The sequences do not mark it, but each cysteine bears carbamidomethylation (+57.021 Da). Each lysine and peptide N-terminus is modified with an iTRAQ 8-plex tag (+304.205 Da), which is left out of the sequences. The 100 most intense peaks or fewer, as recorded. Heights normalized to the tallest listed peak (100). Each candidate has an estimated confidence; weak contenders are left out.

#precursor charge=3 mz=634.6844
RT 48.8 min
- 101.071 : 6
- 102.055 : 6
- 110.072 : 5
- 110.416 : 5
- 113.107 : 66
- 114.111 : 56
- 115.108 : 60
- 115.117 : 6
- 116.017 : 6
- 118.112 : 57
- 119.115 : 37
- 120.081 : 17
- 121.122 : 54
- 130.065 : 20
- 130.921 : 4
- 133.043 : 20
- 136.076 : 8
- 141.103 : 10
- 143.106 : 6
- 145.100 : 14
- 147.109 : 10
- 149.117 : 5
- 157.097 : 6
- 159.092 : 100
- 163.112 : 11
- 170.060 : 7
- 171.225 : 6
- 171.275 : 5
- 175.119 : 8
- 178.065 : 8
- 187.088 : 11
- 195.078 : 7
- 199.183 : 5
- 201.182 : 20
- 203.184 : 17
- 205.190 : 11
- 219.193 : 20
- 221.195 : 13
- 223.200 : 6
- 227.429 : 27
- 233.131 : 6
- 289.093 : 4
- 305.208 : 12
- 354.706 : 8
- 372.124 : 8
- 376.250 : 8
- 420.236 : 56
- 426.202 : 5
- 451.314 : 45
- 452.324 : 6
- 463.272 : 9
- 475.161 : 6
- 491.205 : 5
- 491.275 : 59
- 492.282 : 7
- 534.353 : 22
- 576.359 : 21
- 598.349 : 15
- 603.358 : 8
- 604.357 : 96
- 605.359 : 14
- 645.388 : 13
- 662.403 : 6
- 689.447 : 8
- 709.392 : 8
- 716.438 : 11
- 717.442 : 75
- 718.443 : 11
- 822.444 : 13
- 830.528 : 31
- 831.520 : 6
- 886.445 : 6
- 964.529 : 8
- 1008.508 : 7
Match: DALLLWCQM[Oxidation]K, almost certain, 99%
Formula: C71[13C]14H140N20[15N]2O22S2; Mass error: -2.7 ppm; Bonds covered: 8 of 9; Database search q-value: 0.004; Precursor neutral mass: 1901.031 Da
Explained peaks: 451.314 y1; 598.349 y2; 886.445 y4; 420.236 b1; 491.275 b2; 604.357 b3; 717.442 b4; 830.528 b5; 534.353 y2-CH4SO; 709.392 y3-NH3; 822.444 y4-CH4SO; 463.272 a2; 576.359 a3; 689.447 a4; 289.093 CQ internal; 101.071 imm(Q); 133.043 imm(C(cam)); 159.092 imm(W); 113.107 reporter; 114.111 reporter; 115.108 reporter; 115.117 reporter; 118.112 reporter; 119.115 reporter; 121.122 reporter; 492.282 b2 isotope; 605.359 b3 isotope; 718.443 b4 isotope

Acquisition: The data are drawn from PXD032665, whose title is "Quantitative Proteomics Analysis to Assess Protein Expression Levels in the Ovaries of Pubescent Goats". The sample comes from Capra hircus. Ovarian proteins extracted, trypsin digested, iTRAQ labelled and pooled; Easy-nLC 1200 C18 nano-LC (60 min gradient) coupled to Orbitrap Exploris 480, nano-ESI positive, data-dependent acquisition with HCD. The protease here was trypsin.